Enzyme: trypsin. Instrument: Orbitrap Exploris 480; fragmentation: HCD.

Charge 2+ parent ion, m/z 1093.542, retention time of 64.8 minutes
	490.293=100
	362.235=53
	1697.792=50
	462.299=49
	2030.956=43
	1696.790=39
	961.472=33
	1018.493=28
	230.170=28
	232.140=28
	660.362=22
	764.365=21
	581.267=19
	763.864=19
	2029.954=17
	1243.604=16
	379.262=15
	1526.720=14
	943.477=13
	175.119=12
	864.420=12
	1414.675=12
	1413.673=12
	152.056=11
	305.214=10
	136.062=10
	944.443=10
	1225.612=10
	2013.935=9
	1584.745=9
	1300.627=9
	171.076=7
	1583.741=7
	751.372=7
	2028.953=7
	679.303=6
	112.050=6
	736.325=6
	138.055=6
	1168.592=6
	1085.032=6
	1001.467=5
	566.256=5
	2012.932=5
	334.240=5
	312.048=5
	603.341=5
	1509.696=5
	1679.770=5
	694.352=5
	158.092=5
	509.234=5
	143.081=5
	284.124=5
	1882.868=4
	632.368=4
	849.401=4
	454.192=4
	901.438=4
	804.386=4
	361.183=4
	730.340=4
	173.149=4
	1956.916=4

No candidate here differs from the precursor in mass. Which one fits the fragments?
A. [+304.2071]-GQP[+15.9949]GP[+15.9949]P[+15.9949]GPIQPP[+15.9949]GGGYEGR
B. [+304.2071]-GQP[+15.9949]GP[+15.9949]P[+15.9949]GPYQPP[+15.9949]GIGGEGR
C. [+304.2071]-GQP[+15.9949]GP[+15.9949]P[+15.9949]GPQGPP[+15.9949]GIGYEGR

C, which is [+304.2071]-GQP[+15.9949]GP[+15.9949]P[+15.9949]GPQGPP[+15.9949]GIGYEGR. Matches among the b and y ions: 16 for A, 15 for B and 23 for C.

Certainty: probable, 90%
Peak annotations: 143.081 int(P[+15.9949]G-28) | 158.092 y1-17 | 171.076 int(P[+15.9949]G) | 175.119 y1 | 232.140 y2 | 284.124 int(P[+15.9949]GP[+15.9949]) | 305.214 tag ion | 334.240 a1 | 361.183 y3 | 362.235 b1 | 454.192 int(P[+15.9949]GP[+15.9949]P[+15.9949]G) | 462.299 a2 | 490.293 b2 | 509.234 int(P[+15.9949]P[+15.9949]GPQ) | 566.256 int(P[+15.9949]P[+15.9949]GPQG) | 581.267 y5 | 603.341 b3 | 632.368 a4 | 660.362 b4 | 694.352 y6 | 751.372 y7 | 763.864 y15^2 | 764.365 y15^2 isotope | 864.420 y8 | 943.477 b7 | 944.443 y9-17 | 961.472 y9 | 1001.467 y10-17 | 1018.493 y10 | 1085.032 prec-17^2 | 1168.592 b9 | 1225.612 b10 | 1243.604 y12 | 1300.627 y13 | 1413.673 y14 | 1414.675 y14 isotope | 1509.696 y15-17 | 1526.720 y15 | 1583.741 y16 | 1584.745 y16 isotope | 1679.770 y17-17 | 1696.790 y17 | 1697.792 y17 isotope